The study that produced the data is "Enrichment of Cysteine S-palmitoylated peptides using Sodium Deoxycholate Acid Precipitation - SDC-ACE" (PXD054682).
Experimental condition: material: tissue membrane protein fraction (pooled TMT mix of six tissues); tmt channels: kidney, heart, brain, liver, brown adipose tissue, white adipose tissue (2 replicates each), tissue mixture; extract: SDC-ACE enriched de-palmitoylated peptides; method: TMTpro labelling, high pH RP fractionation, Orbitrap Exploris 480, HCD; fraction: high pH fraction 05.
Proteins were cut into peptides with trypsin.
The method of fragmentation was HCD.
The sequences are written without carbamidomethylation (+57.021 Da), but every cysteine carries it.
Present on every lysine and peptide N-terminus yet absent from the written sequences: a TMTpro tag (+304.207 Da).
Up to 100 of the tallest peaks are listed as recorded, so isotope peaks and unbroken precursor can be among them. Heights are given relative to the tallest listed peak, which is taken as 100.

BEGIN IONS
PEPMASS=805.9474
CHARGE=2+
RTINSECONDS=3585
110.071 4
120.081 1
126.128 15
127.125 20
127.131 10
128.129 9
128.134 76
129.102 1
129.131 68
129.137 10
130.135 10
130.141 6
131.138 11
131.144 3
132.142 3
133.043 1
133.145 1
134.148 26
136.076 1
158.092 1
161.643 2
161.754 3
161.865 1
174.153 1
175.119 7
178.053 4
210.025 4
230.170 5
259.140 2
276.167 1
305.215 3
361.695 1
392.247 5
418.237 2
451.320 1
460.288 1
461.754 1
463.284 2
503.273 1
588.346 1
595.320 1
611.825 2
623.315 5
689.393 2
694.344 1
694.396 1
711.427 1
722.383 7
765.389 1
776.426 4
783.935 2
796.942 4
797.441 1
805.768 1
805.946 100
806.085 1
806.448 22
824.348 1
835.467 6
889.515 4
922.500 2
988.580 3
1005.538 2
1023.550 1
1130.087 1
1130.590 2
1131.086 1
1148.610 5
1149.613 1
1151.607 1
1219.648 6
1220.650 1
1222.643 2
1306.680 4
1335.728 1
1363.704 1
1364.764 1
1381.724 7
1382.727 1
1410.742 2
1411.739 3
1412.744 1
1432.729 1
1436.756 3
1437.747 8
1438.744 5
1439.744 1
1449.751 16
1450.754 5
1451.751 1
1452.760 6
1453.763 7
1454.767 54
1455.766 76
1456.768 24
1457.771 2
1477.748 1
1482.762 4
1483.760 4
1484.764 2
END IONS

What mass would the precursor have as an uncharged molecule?
1609.880 Da = 2 × (m/z − 1.00728).

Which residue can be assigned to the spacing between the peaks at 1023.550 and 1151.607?
Between the peaks lies a gap of 128.057, matching glutamine (Q), for which the residue mass is 128.059.

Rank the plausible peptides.
1. SACVLSTQAITR	99%

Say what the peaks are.
175.119: y1, 276.167: y2, 460.288: y4, 588.346: y5, 689.393: y6, 776.426: y7, 889.515: y8, 988.580: y9, 1148.610: y10, 1219.648: y11, 392.247: b1, 463.284: b2, 623.315: b3, 722.383: b4, 835.467: b5, 922.500: b6, 1023.550: b7, 1151.607: b8, 1222.643: b9, 1335.728: b10, 158.092: y1-17, 259.140: y2-17, 1130.590: y10-18, 1005.538: b7-18, 595.320: a3, 796.942: precursor-18(2+), 805.946: precursor(2+), 133.043: immonium C(cam), 305.215: whole tag, 126.128: reporter, 127.125: reporter, 127.131: reporter, 128.129: reporter, 128.134: reporter, 129.131: reporter, 129.137: reporter, 130.135: reporter, 130.141: reporter, 131.138: reporter, 131.144: reporter, 132.142: reporter, 133.145: reporter, 134.148: reporter, 797.441: precursor-18(2+) 13C, 806.448: precursor(2+) 13C, 1149.613: y10 13C, 1220.650: y11 13C